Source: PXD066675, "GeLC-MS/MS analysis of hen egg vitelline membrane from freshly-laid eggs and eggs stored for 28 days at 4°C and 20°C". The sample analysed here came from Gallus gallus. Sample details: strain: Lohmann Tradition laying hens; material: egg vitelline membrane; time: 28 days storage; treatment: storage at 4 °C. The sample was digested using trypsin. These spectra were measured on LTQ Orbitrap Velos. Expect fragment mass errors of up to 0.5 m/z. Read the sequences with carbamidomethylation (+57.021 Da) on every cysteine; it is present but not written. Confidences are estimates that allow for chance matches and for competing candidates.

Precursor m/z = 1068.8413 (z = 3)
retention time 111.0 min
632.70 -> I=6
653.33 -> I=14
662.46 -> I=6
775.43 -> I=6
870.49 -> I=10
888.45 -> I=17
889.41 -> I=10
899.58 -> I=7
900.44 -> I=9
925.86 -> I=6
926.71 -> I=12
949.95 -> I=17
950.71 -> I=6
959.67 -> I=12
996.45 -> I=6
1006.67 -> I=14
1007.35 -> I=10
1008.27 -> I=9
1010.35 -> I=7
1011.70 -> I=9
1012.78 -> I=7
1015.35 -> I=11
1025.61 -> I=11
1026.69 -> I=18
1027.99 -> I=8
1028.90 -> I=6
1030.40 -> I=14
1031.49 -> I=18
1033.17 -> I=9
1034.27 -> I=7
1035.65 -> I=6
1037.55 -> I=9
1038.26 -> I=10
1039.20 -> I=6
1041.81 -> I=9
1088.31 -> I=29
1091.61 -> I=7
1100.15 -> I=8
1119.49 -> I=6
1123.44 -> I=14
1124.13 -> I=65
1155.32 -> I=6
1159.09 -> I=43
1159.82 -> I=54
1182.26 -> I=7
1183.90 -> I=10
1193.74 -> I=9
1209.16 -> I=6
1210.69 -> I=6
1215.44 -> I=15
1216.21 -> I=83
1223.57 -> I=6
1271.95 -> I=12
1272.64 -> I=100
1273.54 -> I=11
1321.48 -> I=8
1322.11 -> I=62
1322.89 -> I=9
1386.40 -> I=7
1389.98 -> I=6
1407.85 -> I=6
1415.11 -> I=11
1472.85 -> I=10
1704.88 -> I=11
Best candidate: GGM[+15.9949]DGEVLLAAYITAAYM[+15.9949]ERGDTPESTVVR - 99%
Mods: oxidation on M3 and oxidation on M18
Calculated monoisotopic mass: 3203.5115 Da
Intensity explained: 40%
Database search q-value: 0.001
Protein match: Alpha-2-macroglobulin like 1 (A2ML1, A0A8V0ZQ48)
Location: 664-693
Species: Gallus gallus
Observed mass: 3203.502 Da
Order not shown by the fragments: G1-D4, L9-A10, A15-R30
Ion assignments:
632.70 -> I=6 = ?
653.33 -> I=14 = ?
662.46 -> I=6 = b_7
775.43 -> I=6 = ?
870.49 -> I=10 = y_8-H2O or b_9-H2O
888.45 -> I=17 = y_8 or b_9
889.41 -> I=10 = ?
899.58 -> I=7 = y_16²⁺
900.44 -> I=9 = ?
925.86 -> I=6 = ?
926.71 -> I=12 = ?
949.95 -> I=17 = y_17²⁺
950.71 -> I=6 = ?
959.67 -> I=12 = b_10
996.45 -> I=6 = ?
1006.67 -> I=14 = y_18²⁺
1007.35 -> I=10 = ?
1008.27 -> I=9 = ?
1010.35 -> I=7 = ?
1011.70 -> I=9 = ?
1012.78 -> I=7 = ?
1015.35 -> I=11 = ?
1025.61 -> I=11 = ?
1026.69 -> I=18 = ?
1027.99 -> I=8 = ?
1028.90 -> I=6 = ?
1030.40 -> I=14 = b_11
1031.49 -> I=18 = ?
1033.17 -> I=9 = ?
1034.27 -> I=7 = ?
1035.65 -> I=6 = ?
1037.55 -> I=9 = ?
1038.26 -> I=10 = ?
1039.20 -> I=6 = ?
1041.81 -> I=9 = ?
1088.31 -> I=29 = y_19²⁺
1091.61 -> I=7 = ?
1100.15 -> I=8 = ?
1119.49 -> I=6 = ?
1123.44 -> I=14 = y_20²⁺
1124.13 -> I=65 = ?
1155.32 -> I=6 = ?
1159.09 -> I=43 = y_21²⁺ or b_22²⁺
1159.82 -> I=54 = ?
1182.26 -> I=7 = ?
1183.90 -> I=10 = ?
1193.74 -> I=9 = b_12
1209.16 -> I=6 = ?
1210.69 -> I=6 = ?
1215.44 -> I=15 = y_22²⁺
1216.21 -> I=83 = ?
1223.57 -> I=6 = ?
1271.95 -> I=12 = ?
1272.64 -> I=100 = y_23²⁺
1273.54 -> I=11 = ?
1321.48 -> I=8 = ?
1322.11 -> I=62 = y_24²⁺
1322.89 -> I=9 = ?
1386.40 -> I=7 = y_25²⁺
1389.98 -> I=6 = ?
1407.85 -> I=6 = ?
1415.11 -> I=11 = y_26²⁺
1472.85 -> I=10 = ?
1704.88 -> I=11 = ?